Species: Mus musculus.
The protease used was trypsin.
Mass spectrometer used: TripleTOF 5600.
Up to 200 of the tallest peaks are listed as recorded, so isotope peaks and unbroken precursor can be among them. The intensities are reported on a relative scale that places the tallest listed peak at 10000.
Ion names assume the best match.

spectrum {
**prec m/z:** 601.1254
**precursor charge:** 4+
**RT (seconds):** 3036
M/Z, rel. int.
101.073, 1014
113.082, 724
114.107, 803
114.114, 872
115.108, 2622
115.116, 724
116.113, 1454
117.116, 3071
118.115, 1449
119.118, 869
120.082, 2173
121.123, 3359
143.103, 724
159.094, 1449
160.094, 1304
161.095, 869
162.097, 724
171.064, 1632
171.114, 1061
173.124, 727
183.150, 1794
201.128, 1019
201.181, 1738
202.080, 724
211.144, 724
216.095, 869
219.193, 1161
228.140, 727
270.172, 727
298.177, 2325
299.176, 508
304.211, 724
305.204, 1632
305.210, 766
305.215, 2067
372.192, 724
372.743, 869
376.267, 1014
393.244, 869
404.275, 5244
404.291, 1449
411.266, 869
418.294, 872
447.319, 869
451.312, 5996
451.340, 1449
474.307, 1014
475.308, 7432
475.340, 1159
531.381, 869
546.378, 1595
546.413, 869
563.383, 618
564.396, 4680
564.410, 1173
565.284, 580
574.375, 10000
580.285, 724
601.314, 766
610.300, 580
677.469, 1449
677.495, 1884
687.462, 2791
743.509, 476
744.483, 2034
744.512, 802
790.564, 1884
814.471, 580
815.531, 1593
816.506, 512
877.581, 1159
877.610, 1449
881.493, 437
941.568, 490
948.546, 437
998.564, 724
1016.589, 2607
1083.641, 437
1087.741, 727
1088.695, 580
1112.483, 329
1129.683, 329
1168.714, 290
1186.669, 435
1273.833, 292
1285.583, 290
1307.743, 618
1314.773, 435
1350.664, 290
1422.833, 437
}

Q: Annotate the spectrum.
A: 114.11 = reporter, 114.11 = reporter, 115.11 = reporter, 115.12 = reporter, 116.11 = reporter, 117.12 = reporter, 118.12 = reporter, 119.12 = reporter, 202.08 = int SGG, 211.14 = int PL, 216.10 = int GAS, 305.21 = tag ion, 404.28 = b_1, 447.32 = a_2, 451.31 = y_1, 475.31 = b_2, 546.38 = a_3, 564.40 = y_2, 574.38 = b_3, 677.50 = y_3, 687.46 = b_4, 744.48 = b_5, 790.56 = y_4, 815.53 = b_6, 877.61 = y_5, 941.57 = b_8-H2O, 1016.59 = b_9, 1087.74 = y_7, 1129.68 = b_10, 1168.71 = b_11-H2O, 1314.77 = b_12

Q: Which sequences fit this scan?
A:
1. [iTRAQ8plex]-VAVLGASGGIGQPLSLLLK[iTRAQ8plex] [99%]

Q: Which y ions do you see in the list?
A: y1, y2, y3, y4, y5 and y7.